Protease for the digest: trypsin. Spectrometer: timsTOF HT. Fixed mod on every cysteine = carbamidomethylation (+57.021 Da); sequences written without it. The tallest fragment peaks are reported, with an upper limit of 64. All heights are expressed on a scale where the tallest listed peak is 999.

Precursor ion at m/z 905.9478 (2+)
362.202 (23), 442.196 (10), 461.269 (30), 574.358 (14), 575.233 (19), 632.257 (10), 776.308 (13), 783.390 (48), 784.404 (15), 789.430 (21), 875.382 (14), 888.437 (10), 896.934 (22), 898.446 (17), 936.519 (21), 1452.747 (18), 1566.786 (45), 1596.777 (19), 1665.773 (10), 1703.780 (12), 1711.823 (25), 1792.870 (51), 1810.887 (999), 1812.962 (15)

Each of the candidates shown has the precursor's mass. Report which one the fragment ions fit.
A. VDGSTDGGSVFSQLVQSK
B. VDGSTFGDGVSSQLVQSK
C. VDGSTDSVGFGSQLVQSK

A fits best. Matched b and y ions per candidate: 11 for A, 6 for B and 7 for C.

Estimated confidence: 99%
Marked peaks: 362.202 is y3 | 442.196 is b5-H2O | 461.269 is y4 | 574.358 is y5 | 575.233 is b6 | 632.257 is b7 | 776.308 is b9 | 875.382 is b10 | 896.934 is precursor-H2O++ | 936.519 is y8 | 1452.747 is y14 | 1596.777 is y16 | 1711.823 is y17 | 1810.887 is precursor